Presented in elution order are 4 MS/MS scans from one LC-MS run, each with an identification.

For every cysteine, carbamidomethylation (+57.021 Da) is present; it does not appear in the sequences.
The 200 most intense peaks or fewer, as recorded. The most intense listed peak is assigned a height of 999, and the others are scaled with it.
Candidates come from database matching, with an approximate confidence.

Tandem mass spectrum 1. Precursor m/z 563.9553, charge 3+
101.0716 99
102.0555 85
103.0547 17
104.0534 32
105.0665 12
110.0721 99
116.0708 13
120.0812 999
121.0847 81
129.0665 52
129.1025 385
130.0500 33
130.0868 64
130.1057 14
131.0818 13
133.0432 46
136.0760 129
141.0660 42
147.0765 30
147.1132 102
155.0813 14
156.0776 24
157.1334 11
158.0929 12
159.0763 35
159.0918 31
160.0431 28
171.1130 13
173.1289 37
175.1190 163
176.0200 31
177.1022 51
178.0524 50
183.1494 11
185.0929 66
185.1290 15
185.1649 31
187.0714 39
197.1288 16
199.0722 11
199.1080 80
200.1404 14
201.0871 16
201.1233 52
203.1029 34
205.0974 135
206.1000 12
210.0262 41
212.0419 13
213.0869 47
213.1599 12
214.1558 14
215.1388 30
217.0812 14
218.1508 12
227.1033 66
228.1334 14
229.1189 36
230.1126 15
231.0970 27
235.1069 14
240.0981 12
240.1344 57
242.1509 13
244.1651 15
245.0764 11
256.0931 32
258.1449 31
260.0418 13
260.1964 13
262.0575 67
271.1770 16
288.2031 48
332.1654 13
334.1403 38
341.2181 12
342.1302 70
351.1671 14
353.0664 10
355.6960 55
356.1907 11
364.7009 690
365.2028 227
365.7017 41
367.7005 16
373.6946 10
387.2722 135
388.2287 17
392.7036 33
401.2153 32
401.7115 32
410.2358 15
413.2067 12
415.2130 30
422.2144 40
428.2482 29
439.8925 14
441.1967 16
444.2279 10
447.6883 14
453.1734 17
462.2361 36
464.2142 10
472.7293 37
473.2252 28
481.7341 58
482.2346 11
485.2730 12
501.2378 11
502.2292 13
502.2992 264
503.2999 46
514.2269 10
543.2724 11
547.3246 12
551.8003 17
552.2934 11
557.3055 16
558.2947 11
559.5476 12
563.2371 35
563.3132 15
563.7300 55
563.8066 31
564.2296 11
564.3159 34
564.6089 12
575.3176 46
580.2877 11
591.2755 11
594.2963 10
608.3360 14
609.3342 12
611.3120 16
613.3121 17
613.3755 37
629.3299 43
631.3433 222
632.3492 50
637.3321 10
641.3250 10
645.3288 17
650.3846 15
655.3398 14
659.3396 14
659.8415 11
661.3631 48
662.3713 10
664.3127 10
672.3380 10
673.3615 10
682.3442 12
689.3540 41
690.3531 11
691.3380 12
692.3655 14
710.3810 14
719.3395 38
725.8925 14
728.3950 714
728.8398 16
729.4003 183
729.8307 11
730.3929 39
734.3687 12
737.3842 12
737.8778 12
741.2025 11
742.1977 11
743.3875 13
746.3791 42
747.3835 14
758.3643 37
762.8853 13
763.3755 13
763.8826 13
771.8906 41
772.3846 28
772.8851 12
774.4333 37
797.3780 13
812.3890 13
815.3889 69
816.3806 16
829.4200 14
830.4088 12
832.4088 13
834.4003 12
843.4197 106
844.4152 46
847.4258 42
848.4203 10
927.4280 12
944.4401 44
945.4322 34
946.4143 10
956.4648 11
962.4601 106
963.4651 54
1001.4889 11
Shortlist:
1. FGEKLNGTDPEDVIR	99%
Precursor error: +4.2 ppm; Explained intensity: 65%; Precursor neutral mass: 1688.844 Da; Order not fixed by the main ion series: none
Fragment ions:
| m/z | ion |
|---|---|
| 120.0812 | immonium F |
| 728.3950 | y6 |
| 364.7009 | y6++ |
| 502.2992 | y4 |
| 365.2028 | y6++ 13C |
| 631.3433 | y5 |
| 729.4003 | y6 13C |
| 175.1190 | y1 |
| 205.0974 | b2 |
| 387.2722 | y3 |
| 962.4601 | b9 |
| 843.4197 | y7 |
| 102.0555 | immonium E |
| 121.0847 | immonium F 13C |
| 199.1080 | PE-CO internal |
| 342.1302 | DPE internal |
| 185.0929 | DP-CO internal |
| 227.1033 | PE internal |
| 481.7341 | b9++ |
| 240.1344 | EK-H2O internal |
| 355.6960 | y6-H2O++ |
| 963.4651 | b9 13C |
| 177.1022 | a2 |
| 632.3492 | y5 13C |
| 661.3631 | a6 |
| 288.2031 | y2 |
| 213.0869 | DP internal |
| 503.2999 | y4 13C |
| 575.3176 | b5 |
| 944.4401 | b9-H2O |
| 746.3791 | b7 |
| 141.0660 | GT-H2O internal |
| 847.4258 | b8 |
| 689.3540 | b6 |
| 771.8906 | y14++ |
| 365.7017 | y6++ 13C2 |
| 422.2144 | y7++ |
| 187.0714 | GE internal |
| 334.1403 | b3 |
| 758.3643 | b14++ |
| 462.2361 | b4 |
| 159.0763 | GT internal |
| 258.1449 | EK internal |
| 185.1649 | VI-CO internal |
| 415.2130 | b8-H2O++ |
| 428.2482 | GEKL internal |
| 473.2252 | b9-NH3++ |
| 441.1967 | PEDV internal |
| 271.1770 | y2-NH3 |
| 557.3055 | b5-H2O |
| 710.3810 | y6-H2O |
| 747.3835 | b7 13C |
| 228.1334 | LN internal |
| 200.1404 | LN-CO internal |
| 829.4200 | b8-H2O |
| 217.0812 | TD internal |
| 743.3875 | y13++ |
| 131.0818 | GT-CO internal |
| 763.8826 | y14-NH3++ 13C |
| 763.3755 | y14-NH3++ |
| 762.8853 | y14-H2O++ |
| 734.3687 | y13-H2O++ |
| 485.2730 | y4-NH3 |
| 547.3246 | a5 |
| 830.4088 | b8-NH3 |
| 158.0929 | y1-NH3 |
| 213.1599 | VI internal |
| 413.2067 | y7-H2O++ |
| 206.1000 | b2 13C |
| 558.2947 | b5-NH3 |
| 1001.4889 | y9 |
| 482.2346 | b9++ 13C |
| 199.0722 | TD-H2O internal |
| 356.1907 | y6-NH3++ |
| 245.0764 | ED internal |
| 690.3531 | b6 13C |
| 444.2279 | b4-H2O |
| 373.6946 | b7++ |
| 672.3380 | b6-NH3 |
| 662.3713 | a6 13C |

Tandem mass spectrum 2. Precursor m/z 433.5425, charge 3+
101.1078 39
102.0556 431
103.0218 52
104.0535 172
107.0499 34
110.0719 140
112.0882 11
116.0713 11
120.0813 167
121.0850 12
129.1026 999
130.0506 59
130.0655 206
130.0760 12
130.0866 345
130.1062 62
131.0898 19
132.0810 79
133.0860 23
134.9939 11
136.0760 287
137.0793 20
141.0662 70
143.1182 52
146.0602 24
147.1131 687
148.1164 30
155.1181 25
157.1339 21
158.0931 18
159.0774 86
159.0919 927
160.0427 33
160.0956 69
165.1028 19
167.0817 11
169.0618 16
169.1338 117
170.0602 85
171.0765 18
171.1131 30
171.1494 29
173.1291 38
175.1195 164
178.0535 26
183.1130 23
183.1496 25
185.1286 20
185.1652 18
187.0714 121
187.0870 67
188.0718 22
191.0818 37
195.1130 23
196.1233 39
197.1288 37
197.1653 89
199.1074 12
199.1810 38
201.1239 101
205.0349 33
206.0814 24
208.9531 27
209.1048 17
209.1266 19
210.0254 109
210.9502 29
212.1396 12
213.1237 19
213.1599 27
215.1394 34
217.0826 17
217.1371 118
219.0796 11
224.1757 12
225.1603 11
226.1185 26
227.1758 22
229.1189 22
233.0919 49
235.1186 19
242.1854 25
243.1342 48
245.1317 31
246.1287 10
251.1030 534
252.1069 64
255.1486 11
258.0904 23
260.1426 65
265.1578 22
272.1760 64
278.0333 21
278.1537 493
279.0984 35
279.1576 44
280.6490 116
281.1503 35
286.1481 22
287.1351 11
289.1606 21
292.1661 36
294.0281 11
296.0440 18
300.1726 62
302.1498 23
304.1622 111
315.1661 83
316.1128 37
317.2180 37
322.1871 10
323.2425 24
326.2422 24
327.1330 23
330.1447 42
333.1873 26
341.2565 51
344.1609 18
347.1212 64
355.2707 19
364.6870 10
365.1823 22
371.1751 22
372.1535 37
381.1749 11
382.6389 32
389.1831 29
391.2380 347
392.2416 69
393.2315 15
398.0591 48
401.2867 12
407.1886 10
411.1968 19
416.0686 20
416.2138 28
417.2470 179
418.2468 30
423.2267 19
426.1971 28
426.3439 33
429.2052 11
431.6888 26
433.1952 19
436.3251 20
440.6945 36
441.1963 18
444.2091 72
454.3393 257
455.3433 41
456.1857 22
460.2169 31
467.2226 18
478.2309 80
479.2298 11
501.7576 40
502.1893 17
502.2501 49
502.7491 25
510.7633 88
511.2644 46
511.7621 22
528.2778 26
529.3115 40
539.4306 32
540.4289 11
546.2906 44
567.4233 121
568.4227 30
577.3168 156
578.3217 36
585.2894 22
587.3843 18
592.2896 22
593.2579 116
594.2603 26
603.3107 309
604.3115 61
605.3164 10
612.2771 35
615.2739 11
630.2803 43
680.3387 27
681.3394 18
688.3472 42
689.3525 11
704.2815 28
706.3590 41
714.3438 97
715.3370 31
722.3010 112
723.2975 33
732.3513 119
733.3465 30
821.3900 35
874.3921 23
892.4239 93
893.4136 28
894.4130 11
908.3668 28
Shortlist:
1. DYKADEWLMK	99%
Precursor error: +3.4 ppm; Explained intensity: 58%; Precursor neutral mass: 1297.606 Da; Order not fixed by the main ion series: none
Fragment ions:
| m/z | ion |
|---|---|
| 129.1026 | y1-H2O |
| 159.0919 | immonium W |
| 147.1131 | y1 |
| 251.1030 | a2 |
| 278.1537 | y2 |
| 102.0556 | immonium E |
| 391.2380 | y3 |
| 130.0866 | y1-NH3 |
| 136.0760 | immonium Y |
| 104.0535 | immonium M |
| 577.3168 | y4 |
| 187.0714 | AD internal |
| 217.1371 | LM-CO internal |
| 280.6490 | y4-NH3++ |
| 593.2579 | b5 |
| 722.3010 | b6 |
| 892.4239 | y7 |
| 510.7633 | y8++ |
| 159.0774 | AD-CO internal |
| 315.1661 | KAD internal |
| 478.2309 | b4 |
| 444.2091 | KADE internal |
| 160.0956 | immonium W 13C |
| 392.2416 | y3 13C |
| 260.1426 | y2-H2O |
| 252.1069 | a2 13C |
| 272.1760 | WL-CO internal |
| 300.1726 | WL internal |
| 502.2501 | y8-NH3++ |
| 511.2644 | y8++ 13C |
| 279.1576 | y2 13C |
| 688.3472 | y5-H2O |
| 706.3590 | y5 |
| 501.7576 | y8-H2O++ |
| 196.1233 | y3++ |
| 101.1078 | immonium K |
| 316.1128 | ADE internal |
| 292.1661 | YK internal |
| 578.3217 | y4 13C |
| 279.0984 | b2 |
| 821.3900 | y6 |
| 281.1503 | y4-NH3++ 13C |
| 723.2975 | b6 13C |
| 245.1317 | LM internal |
| 460.2169 | b4-H2O |
| 148.1164 | y1 13C |
| 389.1831 | b3-H2O |
| 594.2603 | b5 13C |
| 502.7491 | y8-NH3++ 13C |
| 592.2896 | y9++ |
| 511.7621 | y8++ 13C2 |
| 289.1606 | y4++ |
| 137.0793 | immonium Y 13C |
| 411.1968 | y6++ |
| 131.0898 | y1-NH3 13C |
| 479.2298 | b4 13C |
| 689.3525 | y5-H2O 13C |
| 407.1886 | b3 |

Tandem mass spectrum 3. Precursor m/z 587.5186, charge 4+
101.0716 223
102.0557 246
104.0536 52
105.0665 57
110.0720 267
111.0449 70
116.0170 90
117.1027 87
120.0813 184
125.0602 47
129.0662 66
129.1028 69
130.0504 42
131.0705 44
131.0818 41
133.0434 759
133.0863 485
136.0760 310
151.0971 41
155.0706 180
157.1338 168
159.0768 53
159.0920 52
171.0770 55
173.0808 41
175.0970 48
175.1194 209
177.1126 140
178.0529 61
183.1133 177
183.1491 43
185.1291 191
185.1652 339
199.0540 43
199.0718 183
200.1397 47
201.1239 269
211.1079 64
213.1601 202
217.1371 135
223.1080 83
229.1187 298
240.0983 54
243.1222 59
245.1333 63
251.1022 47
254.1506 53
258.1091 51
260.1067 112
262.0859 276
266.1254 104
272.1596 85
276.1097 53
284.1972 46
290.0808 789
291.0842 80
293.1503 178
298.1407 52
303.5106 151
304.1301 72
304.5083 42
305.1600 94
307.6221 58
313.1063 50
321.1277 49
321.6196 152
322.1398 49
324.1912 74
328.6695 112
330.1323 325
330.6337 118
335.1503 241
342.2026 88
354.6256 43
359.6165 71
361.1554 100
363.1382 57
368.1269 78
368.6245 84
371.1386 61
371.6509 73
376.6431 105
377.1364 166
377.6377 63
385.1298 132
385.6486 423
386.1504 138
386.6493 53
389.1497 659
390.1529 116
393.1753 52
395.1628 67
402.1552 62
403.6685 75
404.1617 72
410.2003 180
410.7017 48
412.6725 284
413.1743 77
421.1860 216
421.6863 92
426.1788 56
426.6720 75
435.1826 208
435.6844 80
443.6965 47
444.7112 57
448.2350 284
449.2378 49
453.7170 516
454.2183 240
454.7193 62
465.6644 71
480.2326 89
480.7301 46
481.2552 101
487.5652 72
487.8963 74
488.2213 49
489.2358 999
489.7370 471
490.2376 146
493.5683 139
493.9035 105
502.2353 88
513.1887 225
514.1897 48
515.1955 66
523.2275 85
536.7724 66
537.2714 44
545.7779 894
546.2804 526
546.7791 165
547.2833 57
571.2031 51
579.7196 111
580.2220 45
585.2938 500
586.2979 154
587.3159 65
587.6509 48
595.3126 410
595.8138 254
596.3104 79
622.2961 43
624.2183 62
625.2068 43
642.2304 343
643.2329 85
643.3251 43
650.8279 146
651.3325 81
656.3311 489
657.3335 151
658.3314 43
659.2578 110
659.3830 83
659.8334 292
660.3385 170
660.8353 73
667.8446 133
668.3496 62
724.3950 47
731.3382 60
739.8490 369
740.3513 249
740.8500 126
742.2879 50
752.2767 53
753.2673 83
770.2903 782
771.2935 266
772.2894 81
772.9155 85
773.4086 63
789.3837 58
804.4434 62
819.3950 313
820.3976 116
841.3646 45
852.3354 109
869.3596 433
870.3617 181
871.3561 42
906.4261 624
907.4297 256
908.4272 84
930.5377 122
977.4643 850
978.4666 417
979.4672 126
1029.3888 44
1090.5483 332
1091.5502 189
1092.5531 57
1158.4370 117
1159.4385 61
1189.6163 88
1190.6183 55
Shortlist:
1. SCHQEQVCEVIASYAHLCR	99%
Precursor error: +6.4 ppm; Explained intensity: 79%; Source protein: von Willebrand factor (VWF, P04275); Protein positions: 2167-2185; Precursor neutral mass: 2346.045 Da; Order not fixed by the main ion series: S1-H3
Fragment ions:
| m/z | ion |
|---|---|
| 489.2358 | y8++ |
| 545.7779 | y9++ |
| 977.4643 | y8 |
| 290.0808 | CE internal |
| 770.2903 | b6 |
| 133.0434 | immonium C(cam) |
| 389.1497 | VCE internal |
| 906.4261 | y7 |
| 546.2804 | y9++ 13C |
| 453.7170 | y7++ |
| 585.2938 | y4 |
| 656.3311 | y5 |
| 489.7370 | y8++ 13C |
| 869.3596 | b7 |
| 385.6486 | b6++ |
| 978.4666 | y8 13C |
| 595.3126 | y10++ |
| 739.8490 | y12++ |
| 642.2304 | b5 |
| 185.1652 | VI-CO internal |
| 1090.5483 | y9 |
| 819.3950 | y6 |
| 136.0760 | immonium Y |
| 229.1187 | EV internal |
| 659.8334 | y11++ |
| 448.2350 | y3 |
| 262.0859 | CE-CO internal |
| 201.1239 | EV-CO internal |
| 110.0720 | immonium H |
| 771.2935 | b6 13C |
| 907.4297 | y7 13C |
| 595.8138 | y10++ 13C |
| 740.3513 | y12++ 13C |
| 102.0557 | immonium E |
| 335.1503 | y2 |
| 454.2183 | y7++ 13C |
| 513.1887 | b4 |
| 101.0716 | immonium Q |
| 175.1194 | y1 |
| 435.1826 | b7++ |
| 213.1601 | VI internal |
| 185.1291 | IA internal |
| 1091.5502 | y9 13C |
| 870.3617 | b7 13C |
| 410.2003 | y6++ |
| 293.1503 | y4++ |
| 660.3385 | y11++ 13C |
| 157.1338 | IA-CO internal |
| 377.1364 | b6-NH3++ |
| 546.7791 | y9++ 13C2 |
| 586.2979 | y4 13C |
| 321.6196 | b5++ |
| 657.3335 | y5 13C |
| 490.2376 | y8++ 13C2 |
| 650.8279 | y11-H2O++ |
| 493.5683 | y12+++ |
| 386.1504 | b6++ 13C |
| 385.1298 | b3 |
| 740.8500 | y12++ 13C2 |
| 979.4672 | y8 13C2 |
| 1158.4370 | b9 |
| 820.3976 | y6 13C |
| 390.1529 | VCE internal 13C |
| 260.1067 | VC internal |
| 328.6695 | y5++ |
| 579.7196 | b9++ |
| 852.3354 | b7-NH3 |
| 376.6431 | b6-H2O++ |
| 493.9035 | y12+++ 13C |
| 266.1254 | HQ internal |
| 480.2326 | y8-H2O++ |
| 342.2026 | EVI internal |
| 1189.6163 | y10 |
| 502.2353 | CEVI internal |
| 272.1596 | IAS internal |
| 523.2275 | HQEQ internal |
| 643.2329 | b5 13C |
| 908.4272 | y7 13C2 |
| 753.2673 | b6-NH3 |
| 223.1080 | SY-CO internal |
| 651.3325 | y11-H2O++ 13C |
| 291.0842 | CE internal 13C |
| 435.6844 | b7++ 13C |
| 596.3104 | y10++ 13C2 |
| 426.6720 | b7-NH3++ |
| 324.1912 | EVI-H2O internal |
| 660.8353 | y11++ 13C2 |
| 304.1301 | ASY-H2O internal |
| 515.1955 | b8++ |
| 536.7724 | y9-H2O++ |
| 211.1079 | EV-H2O internal |
| 377.6377 | b6-NH3++ 13C |
| 454.7193 | y7++ 13C2 |
| 624.2183 | b5-H2O |
| 1159.4385 | b9 13C |
| 371.1386 | VCE-H2O internal |
| 731.3382 | y12-NH3++ |
| 789.3837 | y13++ |
| 444.7112 | y7-H2O++ |
| 547.2833 | y9++ 13C3 |
| 1092.5531 | y9 13C2 |
| 426.1788 | b7-H2O++ |
| 1190.6183 | y10 13C |
| 240.0983 | QE-H2O internal |
| 752.2767 | b6-H2O |
| 254.1506 | IAS-H2O internal |
| 159.0768 | AS internal |
| 386.6493 | b6++ 13C2 |
| 393.1753 | ASYA internal |
| 571.2031 | b9-NH3++ |
| 258.1091 | QE internal |
| 313.1063 | b5-NH3++ |
| 322.1398 | ASY internal |
| 449.2378 | y3 13C |
| 488.2213 | VCEV internal |
| 410.7017 | y6++ 13C |
| 514.1897 | b4 13C |
| 251.1022 | SY internal |
| 284.1972 | VIA internal |
| 480.7301 | y8-H2O++ 13C |
| 841.3646 | a7 |
| 580.2220 | b9++ 13C |
| 1029.3888 | b8 |
| 537.2714 | y9-H2O++ 13C |
| 658.3314 | y5 13C2 |
| 625.2068 | b5-NH3 |
| 131.0818 | AS-CO internal |

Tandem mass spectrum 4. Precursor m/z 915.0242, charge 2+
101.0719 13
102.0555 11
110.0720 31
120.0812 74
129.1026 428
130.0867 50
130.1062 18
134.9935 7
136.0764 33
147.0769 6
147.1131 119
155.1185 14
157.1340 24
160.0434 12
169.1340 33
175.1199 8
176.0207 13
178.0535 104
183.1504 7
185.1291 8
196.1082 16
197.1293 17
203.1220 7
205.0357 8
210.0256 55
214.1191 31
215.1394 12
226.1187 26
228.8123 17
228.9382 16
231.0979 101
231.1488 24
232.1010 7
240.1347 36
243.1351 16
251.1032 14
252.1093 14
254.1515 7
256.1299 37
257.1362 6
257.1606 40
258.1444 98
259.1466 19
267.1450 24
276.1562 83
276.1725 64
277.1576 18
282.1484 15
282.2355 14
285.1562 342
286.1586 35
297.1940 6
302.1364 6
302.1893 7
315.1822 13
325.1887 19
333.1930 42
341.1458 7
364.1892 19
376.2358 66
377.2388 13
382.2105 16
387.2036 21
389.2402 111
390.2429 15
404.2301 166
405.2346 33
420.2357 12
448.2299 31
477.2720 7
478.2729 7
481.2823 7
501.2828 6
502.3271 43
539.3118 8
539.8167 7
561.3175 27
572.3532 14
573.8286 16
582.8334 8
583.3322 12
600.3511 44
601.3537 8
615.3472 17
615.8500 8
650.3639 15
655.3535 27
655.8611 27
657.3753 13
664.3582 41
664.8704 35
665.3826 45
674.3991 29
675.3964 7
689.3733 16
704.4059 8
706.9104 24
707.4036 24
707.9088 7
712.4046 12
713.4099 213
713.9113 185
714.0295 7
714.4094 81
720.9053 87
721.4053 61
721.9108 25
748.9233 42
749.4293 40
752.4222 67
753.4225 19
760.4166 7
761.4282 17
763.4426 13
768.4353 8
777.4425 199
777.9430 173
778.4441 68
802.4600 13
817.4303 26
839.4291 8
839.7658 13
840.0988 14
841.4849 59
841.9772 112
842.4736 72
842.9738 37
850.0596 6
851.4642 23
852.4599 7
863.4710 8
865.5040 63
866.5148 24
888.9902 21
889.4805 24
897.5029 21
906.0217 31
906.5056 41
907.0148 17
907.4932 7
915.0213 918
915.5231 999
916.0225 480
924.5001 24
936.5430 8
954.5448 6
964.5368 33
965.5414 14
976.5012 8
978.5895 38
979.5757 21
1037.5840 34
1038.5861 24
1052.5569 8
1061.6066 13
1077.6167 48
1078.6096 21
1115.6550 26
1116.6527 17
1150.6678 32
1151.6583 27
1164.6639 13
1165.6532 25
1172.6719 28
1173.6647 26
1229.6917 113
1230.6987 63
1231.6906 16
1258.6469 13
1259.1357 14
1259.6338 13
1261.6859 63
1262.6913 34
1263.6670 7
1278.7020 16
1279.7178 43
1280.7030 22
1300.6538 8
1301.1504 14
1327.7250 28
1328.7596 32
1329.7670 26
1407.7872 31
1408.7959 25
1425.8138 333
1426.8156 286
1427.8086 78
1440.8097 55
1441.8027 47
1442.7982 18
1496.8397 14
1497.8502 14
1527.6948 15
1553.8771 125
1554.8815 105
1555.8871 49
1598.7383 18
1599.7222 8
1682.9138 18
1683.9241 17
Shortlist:
1. FKGAPVGGHILSYLLEK	99%
Precursor error: +5.0 ppm; Explained intensity: 80%; Source protein: Unconventional myosin-Ic (MYO1C, O00159); Protein positions: 208-224; Precursor neutral mass: 1828.034 Da; Order not fixed by the main ion series: none
Fragment ions:
| m/z | ion |
|---|---|
| 915.5231 | p++ 13C |
| 915.0213 | p++ |
| 916.0225 | p++ 13C2 |
| 129.1026 | y1-H2O |
| 1425.8138 | y13 |
| 1426.8156 | y13 13C |
| 713.4099 | y13++ |
| 777.4425 | b15++ |
| 713.9113 | y13++ 13C |
| 777.9430 | b15++ 13C |
| 404.2301 | b4 |
| 1553.8771 | b15 |
| 147.1131 | y1 |
| 1229.6917 | y11 |
| 841.9772 | b16++ |
| 389.2402 | y3 |
| 1554.8815 | b15 13C |
| 258.1444 | y2-H2O |
| 720.9053 | b14++ |
| 276.1562 | y2 |
| 714.4094 | y13++ 13C2 |
| 1427.8086 | y13 13C2 |
| 120.0812 | immonium F |
| 842.4736 | b16++ 13C |
| 778.4441 | b15++ 13C2 |
| 752.4222 | y6 |
| 376.2358 | a4 |
| 276.1725 | b2 |
| 1230.6987 | y11 13C |
| 865.5040 | y7 |
| 721.4053 | b14++ 13C |
| 841.4849 | y16++ |
| 1440.8097 | b14 |
| 130.0867 | y1-NH3 |
| 1555.8871 | b15 13C2 |
| 1077.6167 | b11 |
| 1441.8027 | b14 13C |
| 665.3826 | y5 |
| 600.3511 | b6 |
| 502.3271 | y4 |
| 748.9233 | y14++ |
| 333.1930 | b3 |
| 906.5056 | p-NH3++ |
| 664.3582 | b13++ |
| 257.1606 | KGA internal |
| 749.4293 | y14++ 13C |
| 978.5895 | y8 |
| 842.9738 | b16++ 13C2 |
| 964.5368 | b10 |
| 405.2346 | b4 13C |
| 136.0764 | immonium Y |
| 169.1340 | PV-CO internal |
| 1328.7596 | y12 |
| 906.0217 | p-H2O++ |
| 448.2299 | PVGGH internal |
| 110.0720 | immonium H |
| 214.1191 | VGG internal |
| 1407.7872 | y13-H2O |
| 1327.7250 | b13 |
| 1172.6719 | y10 |
| 655.3535 | b13-H2O++ |
| 561.3175 | PVGGHI internal |
| 655.8611 | b13-H2O++ 13C |
| 1115.6550 | y9 |
| 1329.7670 | y12 13C |
| 226.1187 | GAP internal |
| 1408.7959 | y13-H2O 13C |
| 721.9108 | b14++ 13C2 |
| 866.5148 | y7 13C |
| 851.4642 | b9 |
| 387.2036 | b4-NH3 |
| 325.1887 | GAPV internal |
| 753.4225 | y6 13C |
| 259.1466 | y2-H2O 13C |
| 364.1892 | LSY internal |
| 277.1576 | YL internal |
| 1682.9138 | b16 |
| 130.1062 | y1-H2O 13C |
| 1442.7982 | b14 13C2 |
| 615.3472 | y11++ |
| 1683.9241 | b16 13C |
| 907.0148 | p-NH3++ 13C |
| 1116.6527 | y9 13C |
| 197.1293 | PV internal |
| 243.1351 | LE internal |
| 573.8286 | b12-H2O++ |
| 390.2429 | y3 13C |
| 251.1032 | SY internal |
| 1497.8502 | y14 13C |
| 572.3532 | a6 |
| 965.5414 | b10 13C |
| 252.1093 | GGH internal |
| 1496.8397 | y14 |
| 315.1822 | b3-H2O |
| 657.3753 | b7 |
| 1164.6639 | b12 |
| 377.2388 | a4 13C |
| 583.3322 | b6-NH3 |
| 712.4046 | b14-NH3++ |
| 215.1394 | LE-CO internal |
| 102.0555 | immonium E |
| 601.3537 | b6 13C |
| 768.4353 | b15-H2O++ |
| 582.8334 | b12++ |
| 539.3118 | b11++ |
| 704.4059 | y13-H2O++ |
| 936.5430 | a10 |
| 615.8500 | y11++ 13C |
| 852.4599 | b9 13C |
| 539.8167 | b11++ 13C |
| 481.2823 | y8-NH3++ |
| 254.1515 | PVG internal |
| 477.2720 | ILSY internal |
| 501.2828 | b5 |

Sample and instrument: The sample material stems from Homo sapiens. For these spectra the fragmentation method was HCD.